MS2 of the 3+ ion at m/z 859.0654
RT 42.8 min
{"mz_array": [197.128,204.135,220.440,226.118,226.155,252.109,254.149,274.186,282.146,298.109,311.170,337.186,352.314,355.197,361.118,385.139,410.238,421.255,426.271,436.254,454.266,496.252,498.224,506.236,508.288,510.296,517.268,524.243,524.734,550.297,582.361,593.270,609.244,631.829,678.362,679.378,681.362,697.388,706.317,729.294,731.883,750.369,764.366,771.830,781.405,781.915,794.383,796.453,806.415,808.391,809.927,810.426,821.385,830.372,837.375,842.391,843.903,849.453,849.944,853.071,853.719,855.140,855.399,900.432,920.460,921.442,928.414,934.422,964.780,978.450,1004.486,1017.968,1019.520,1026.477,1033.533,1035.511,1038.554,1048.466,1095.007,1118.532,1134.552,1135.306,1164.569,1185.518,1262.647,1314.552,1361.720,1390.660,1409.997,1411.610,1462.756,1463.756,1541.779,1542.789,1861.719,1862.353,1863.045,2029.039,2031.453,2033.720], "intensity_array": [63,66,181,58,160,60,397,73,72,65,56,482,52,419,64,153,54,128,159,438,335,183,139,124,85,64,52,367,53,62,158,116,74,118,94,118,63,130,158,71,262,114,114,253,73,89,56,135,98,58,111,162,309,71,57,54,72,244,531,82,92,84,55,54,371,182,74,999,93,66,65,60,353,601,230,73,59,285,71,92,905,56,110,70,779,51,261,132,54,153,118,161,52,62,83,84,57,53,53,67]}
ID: PTTSHPVVVDMPEHNPGQMGGTMR - strong, 90%
Modifications: none | Chemical formula: C107H171N33O35S3 | Theoretical neutral mass: 2574.1777 Da | Cleavages seen: 10 of 23 | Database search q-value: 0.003 | Taxon: Homo sapiens | Observed mass: 2574.174 Da | Termini: one end was not made by the enzyme
Marked peaks: 282.146 = b(3)-H2O | 496.252 = a(5) | 506.236 = b(5)-H2O | 517.268 = b(10) 2+ | 524.243 = b(5) | 524.734 = y(10) 2+ | 593.270 = y(11) 2+ | 706.317 = y(13) 2+ | 764.366 = b(14) 2+ | 771.830 = y(14) 2+ | 821.385 = b(15) 2+ | 837.375 = y(8) | 853.071 = precursor-H2O 3+ | 928.414 = y(17) 2+ | 934.422 = y(9) | 1017.968 = y(19)-NH3 2+ | 1026.477 = y(19) 2+ | 1033.533 = b(10) | 1048.466 = y(10) | 1095.007 = y(20) 2+ | 1164.569 = b(11) | 1185.518 = y(11) | 1314.552 = y(12) | 1390.660 = b(13) | 1411.610 = y(13)

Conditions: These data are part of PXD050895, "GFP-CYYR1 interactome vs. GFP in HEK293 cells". The biological source of the sample is Homo sapiens. Sample details: strain: HEK293; material: cell lysate; extract: GFP-Trap affinity pull-down. For digestion, trypsin was used. Recorded with HCD fragmentation (instrument: Q Exactive HF-X).